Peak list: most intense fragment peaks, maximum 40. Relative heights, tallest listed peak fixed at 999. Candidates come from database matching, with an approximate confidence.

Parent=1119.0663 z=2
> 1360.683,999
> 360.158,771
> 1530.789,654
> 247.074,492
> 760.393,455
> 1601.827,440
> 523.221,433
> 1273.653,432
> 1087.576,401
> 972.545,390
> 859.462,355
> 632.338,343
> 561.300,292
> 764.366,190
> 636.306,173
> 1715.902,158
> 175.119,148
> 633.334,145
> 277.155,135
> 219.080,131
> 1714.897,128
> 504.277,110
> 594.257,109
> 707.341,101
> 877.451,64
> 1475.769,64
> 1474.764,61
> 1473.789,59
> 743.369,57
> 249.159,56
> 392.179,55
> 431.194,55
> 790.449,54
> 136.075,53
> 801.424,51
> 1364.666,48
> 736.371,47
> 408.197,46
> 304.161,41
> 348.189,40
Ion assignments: y1 175.119 | y2 304.161 | y4 504.277 | y5 561.300 | y6 632.338 | y7 760.393 | y8 859.462 | y9 972.545 | y10 1087.576 | y11 1273.653 | y12 1360.683 | y14 1530.789 | y15 1601.827 | y15^2 801.424 | y16 1714.897 | b2 247.074 | b3 360.158 | b4 523.221 | b5 636.306 | b6 707.341 | b7 764.366 | b8 877.451 | y7-NH3 743.369 | a2 219.080 | a7 736.371 | internal LY-CO 249.159 | internal LY 277.155 | internal YLA 348.189 | internal MLY 408.197 | Y immonium 136.075 | y16 M+1 1715.902
Matches:
1) DMLYLAGLSWDLVQAGSIER - high
Modified residues: none | Monoisotopic mass: 2236.1198 Da | Observed mass: 2236.118 Da | Order taken from the database: D1-M2, S17-I18

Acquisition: Sample source (organism): Homo sapiens. Peptides were produced with trypsin as the protease. Which fragmentation method? HCD.